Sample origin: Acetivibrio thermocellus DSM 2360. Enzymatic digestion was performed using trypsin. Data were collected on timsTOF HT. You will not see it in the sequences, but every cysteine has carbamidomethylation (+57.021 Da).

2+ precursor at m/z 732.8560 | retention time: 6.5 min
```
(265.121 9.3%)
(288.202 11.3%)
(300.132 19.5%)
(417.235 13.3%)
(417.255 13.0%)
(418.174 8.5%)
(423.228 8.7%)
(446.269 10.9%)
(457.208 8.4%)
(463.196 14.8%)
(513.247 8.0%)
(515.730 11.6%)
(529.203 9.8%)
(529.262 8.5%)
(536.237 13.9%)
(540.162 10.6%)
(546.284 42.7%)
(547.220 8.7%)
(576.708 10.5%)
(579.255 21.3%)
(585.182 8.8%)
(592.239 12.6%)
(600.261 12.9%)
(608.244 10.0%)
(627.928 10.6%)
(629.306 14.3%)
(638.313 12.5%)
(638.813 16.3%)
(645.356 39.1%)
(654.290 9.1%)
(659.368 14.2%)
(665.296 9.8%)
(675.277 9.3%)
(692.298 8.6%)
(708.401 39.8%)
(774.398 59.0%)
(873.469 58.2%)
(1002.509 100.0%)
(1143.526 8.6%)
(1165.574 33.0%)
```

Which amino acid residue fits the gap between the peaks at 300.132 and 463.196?
Spacing 163.064 -> tyrosine (Y), residue mass 163.063.

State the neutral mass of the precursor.
(m/z − 1.00728) × 2 = 1463.697 Da.

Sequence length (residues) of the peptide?
Peptide length = 12 residues.

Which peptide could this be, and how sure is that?
GNQYEVEVEEIR (confident)

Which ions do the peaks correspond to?
1002.509	y8
774.398	y6
873.469	y7
546.284	y4
645.356	y5
1165.574	y9
300.132	b3
638.813	y10-NH3^2+
463.196	b4
592.239	b5
638.313	y10-H2O^2+
288.202	y2
529.262	y4-NH3

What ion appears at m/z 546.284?
The annotation at m/z 546.284 is y4, which stands for the last 4 residues (EEIR), charge 1+.